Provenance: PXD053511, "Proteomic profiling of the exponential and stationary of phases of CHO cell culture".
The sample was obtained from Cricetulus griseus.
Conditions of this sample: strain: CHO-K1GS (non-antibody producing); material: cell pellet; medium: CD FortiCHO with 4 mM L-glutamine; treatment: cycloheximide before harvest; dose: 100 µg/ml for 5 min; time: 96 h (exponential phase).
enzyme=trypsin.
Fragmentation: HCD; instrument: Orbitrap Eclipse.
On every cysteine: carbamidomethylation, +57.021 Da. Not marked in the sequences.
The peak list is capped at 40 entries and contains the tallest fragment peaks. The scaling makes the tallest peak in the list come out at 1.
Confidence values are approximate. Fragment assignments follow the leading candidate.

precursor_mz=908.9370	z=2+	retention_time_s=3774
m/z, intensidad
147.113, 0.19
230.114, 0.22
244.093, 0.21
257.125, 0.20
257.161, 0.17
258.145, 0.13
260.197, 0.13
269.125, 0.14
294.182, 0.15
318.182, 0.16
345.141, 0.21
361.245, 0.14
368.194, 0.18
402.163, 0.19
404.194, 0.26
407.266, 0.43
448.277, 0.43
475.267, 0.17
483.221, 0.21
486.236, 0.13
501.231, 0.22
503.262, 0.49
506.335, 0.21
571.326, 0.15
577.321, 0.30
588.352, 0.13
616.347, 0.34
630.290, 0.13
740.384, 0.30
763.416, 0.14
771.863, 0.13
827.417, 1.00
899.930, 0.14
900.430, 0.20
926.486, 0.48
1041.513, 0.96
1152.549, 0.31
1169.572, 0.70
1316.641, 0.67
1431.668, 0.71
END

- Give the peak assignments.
  y1 +K: 147.113
y2 +L: 260.197
y3 +T: 361.245
y4 +S: 448.277
y5 +E: 577.321
y6 +Y: 740.384
y7 +S: 827.417
y8 +V: 926.486
y9 +D: 1041.513
y10 +Q: 1169.572
y11 +F: 1316.641
y12 +D: 1431.668
b3 +VGT: 258.145
b5 +QD: 501.231
y10-NH3: 1152.549
b4-H2O: 368.194
b5-H2O: 483.221
b6-H2O: 630.290
precursor-H2O^2+: 899.930
precursor-NH3^2+: 900.430
int TQ: 230.114
int QD: 244.093
int TQD: 345.141
int GTQD: 402.163

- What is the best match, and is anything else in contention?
  VGTQDFQDVSYESTLK - firm, 99%

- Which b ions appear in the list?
  b3 and b5.